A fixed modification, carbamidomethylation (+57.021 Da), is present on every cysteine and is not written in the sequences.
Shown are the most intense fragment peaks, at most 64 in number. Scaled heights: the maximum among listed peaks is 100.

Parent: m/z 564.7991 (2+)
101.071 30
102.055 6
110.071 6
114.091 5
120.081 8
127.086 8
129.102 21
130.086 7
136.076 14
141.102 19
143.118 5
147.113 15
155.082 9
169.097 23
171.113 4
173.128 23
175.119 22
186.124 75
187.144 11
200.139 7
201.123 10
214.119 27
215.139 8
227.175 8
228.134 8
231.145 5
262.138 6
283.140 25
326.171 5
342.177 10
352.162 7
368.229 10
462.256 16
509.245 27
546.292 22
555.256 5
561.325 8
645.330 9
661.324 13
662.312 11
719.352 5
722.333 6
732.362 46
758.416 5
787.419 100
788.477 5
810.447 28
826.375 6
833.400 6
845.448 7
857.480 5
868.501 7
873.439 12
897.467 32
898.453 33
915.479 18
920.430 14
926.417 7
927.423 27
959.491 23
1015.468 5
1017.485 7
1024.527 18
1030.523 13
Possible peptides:
- NVQPEVSLDK (prob. 99%)
Modified residues: none
Formula: C48H81N13O18
Theoretical neutral mass: 1127.5823 Da
Precursor error: +1.2 ppm
Matched intensity: 41%
Bond coverage: 6 of 9
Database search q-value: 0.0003
Measured neutral mass: 1127.584 Da
Stretches of unproven order: N1-V2, P4-E5, S7-L8
Assigned peaks: 101.071 imm. Q; 102.055 imm. E; 129.102 y1-H2O; 130.086 y1-NH3; 147.113 y1; 186.124 a2; 214.119 b2; 262.138 y2; 326.171 int(PEV); 342.177 b3; 462.256 y4; 561.325 y5; 787.419 y7; 897.467 y8-H2O; 898.453 y8-NH3; 915.479 y8

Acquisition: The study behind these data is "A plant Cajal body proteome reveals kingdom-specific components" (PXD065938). The sample analysed here came from Nicotiana benthamiana. Sample conditions: material: leaf nuclear fractions and isolated Cajal bodies; extract: fluorescence-activated sorted nuclei and particles, crosslink reversed; method: label-free, Orbitrap Exploris 480, top20 HCD; pooled peak list. Digestion was done with trypsin. The peak lists were processed by MaxQuant, which moves fragments of known charge to their 1+ m/z.